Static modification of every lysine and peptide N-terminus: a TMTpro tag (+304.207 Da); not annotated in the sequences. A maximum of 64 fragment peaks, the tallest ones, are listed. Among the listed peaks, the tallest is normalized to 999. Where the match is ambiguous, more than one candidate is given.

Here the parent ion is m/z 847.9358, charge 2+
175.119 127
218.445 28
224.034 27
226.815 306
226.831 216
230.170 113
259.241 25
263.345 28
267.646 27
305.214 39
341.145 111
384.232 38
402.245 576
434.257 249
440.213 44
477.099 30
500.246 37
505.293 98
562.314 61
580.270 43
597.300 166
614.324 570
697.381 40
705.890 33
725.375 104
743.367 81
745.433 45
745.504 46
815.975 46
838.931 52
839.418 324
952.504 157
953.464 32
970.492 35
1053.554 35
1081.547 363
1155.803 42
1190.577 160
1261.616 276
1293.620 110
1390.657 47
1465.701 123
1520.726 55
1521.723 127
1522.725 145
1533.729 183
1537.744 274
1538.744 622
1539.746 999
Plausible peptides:
#1 EAGYNIEPDQVR [very strong]
Modified residues: only the fixed ones; Molecular formula: C67[13C]7H116N18[15N]2O25; Calculated mass: 1693.8596 Da; Bonds covered: 9 of 11; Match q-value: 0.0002
Peaks accounted for: 175.119 = y1 | 402.245 = y3 | 614.324 = y5 | 743.367 = y6 | 970.492 = y8 | 1190.577 = y10 | 1261.616 = y11 | 434.257 = b1 | 505.293 = b2 | 562.314 = b3 | 725.375 = b4 | 839.418 = b5 | 952.504 = b6 | 1081.547 = b7 | 1293.620 = b9 | 384.232 = y3-18 | 500.246 = y4-17 | 597.300 = y5-17 | 953.464 = y8-17 | 697.381 = a4 | 1053.554 = a7 | 838.931 = parent-18^2 | 341.145 = int(PDQ) | 440.213 = int(PDQV) | 305.214 = whole tag

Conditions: The enzyme used for digestion was trypsin. Measured on Orbitrap Fusion Lumos.